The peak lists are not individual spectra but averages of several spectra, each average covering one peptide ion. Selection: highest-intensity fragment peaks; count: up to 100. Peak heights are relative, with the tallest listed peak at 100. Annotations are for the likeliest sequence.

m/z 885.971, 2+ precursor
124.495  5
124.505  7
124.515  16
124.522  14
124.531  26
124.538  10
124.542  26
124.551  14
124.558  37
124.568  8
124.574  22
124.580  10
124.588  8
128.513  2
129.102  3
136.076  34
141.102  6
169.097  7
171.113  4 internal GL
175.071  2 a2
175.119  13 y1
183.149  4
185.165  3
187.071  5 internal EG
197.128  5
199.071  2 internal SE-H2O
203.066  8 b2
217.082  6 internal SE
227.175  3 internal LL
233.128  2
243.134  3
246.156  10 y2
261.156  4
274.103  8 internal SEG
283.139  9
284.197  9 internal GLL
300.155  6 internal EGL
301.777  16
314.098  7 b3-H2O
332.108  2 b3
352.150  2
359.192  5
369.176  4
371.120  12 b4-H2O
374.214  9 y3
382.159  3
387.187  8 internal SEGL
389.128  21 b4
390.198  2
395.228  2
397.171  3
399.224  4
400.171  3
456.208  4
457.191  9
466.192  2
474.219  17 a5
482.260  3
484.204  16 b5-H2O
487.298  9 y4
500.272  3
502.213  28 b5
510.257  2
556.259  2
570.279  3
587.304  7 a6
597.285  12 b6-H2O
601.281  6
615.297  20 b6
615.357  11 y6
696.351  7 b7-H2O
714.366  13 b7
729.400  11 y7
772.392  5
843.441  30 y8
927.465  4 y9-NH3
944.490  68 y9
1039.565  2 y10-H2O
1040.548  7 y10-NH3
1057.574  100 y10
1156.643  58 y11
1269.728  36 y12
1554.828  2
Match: DSEGLLVLTNNGALQAR
ID confidence: very strong
Modified residues: none
Formula: C74H127N23O27
Explained intensity: 61%
Bonds covered: 14 of 16
From protein: Ribosomal large subunit pseudouridine synthase E (rluE, P75966)
Position in protein: 81-97
Order not fixed by the main ion series: D1-S2, G12-A13

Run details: The sample material stems from Escherichia coli. Dissociation method: HCD.